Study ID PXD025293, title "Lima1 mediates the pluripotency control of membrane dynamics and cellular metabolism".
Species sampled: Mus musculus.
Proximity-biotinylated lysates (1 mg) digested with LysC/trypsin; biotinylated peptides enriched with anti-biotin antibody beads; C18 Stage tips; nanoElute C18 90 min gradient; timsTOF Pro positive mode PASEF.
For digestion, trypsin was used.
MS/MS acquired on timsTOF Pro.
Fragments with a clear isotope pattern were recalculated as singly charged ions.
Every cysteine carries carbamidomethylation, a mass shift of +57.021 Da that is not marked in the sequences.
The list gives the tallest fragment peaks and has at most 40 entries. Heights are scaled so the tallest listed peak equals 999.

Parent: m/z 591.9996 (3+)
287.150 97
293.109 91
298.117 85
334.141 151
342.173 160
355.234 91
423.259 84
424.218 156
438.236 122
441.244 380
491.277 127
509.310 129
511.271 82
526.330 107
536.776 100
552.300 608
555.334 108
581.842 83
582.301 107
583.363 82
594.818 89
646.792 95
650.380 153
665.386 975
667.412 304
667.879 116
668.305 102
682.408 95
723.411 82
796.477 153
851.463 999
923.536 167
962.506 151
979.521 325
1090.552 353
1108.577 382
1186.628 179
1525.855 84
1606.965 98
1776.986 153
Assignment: GGVQVLLQQWIEYIK, probability 99%
PTMs: none; Molecular formula: C84H132N20O22; Calculated mass: 1772.9825 Da; Explained intensity: 59%; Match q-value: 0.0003; Source protein: Cullin-4B (Cul4b, A2A432); Residues: 542-556; Order taken from the database: G1-Q4, Y13-K15
Marked peaks:
ion	m/z
y3	423.259
y4	552.300
y5	665.386
y6	851.463
y7	979.521
b4	342.173
b5	441.244
b7	667.412
b9	923.536
y8-NH3	1090.552
b5-NH3	424.218
b7-NH3	650.380
internal LLQ	355.234